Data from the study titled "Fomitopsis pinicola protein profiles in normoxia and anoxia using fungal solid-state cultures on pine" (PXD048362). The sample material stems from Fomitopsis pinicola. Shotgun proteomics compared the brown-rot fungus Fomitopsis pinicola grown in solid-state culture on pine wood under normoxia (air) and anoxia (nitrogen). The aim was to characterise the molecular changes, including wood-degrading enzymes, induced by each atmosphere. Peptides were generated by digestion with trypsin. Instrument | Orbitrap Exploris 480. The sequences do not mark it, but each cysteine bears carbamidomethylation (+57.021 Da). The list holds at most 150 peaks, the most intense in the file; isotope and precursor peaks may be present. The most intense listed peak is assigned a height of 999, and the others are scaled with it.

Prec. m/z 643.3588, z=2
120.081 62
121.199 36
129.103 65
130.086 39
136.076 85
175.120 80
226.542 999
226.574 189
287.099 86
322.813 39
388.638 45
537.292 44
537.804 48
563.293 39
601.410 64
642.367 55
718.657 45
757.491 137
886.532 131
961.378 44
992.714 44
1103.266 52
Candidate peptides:
1. DNGLEGVVTIIR: fairly high
Modified residues: none
Calculated mass: 1284.7038 Da
Observed mass: 1284.703 Da
Residues whose order the peaks leave open: D1-G3, G6-V7, V8-I11
Peak annotations: 175.12 -> y1; 287.10 -> b3; 601.41 -> y5; 757.49 -> y7; 886.53 -> y8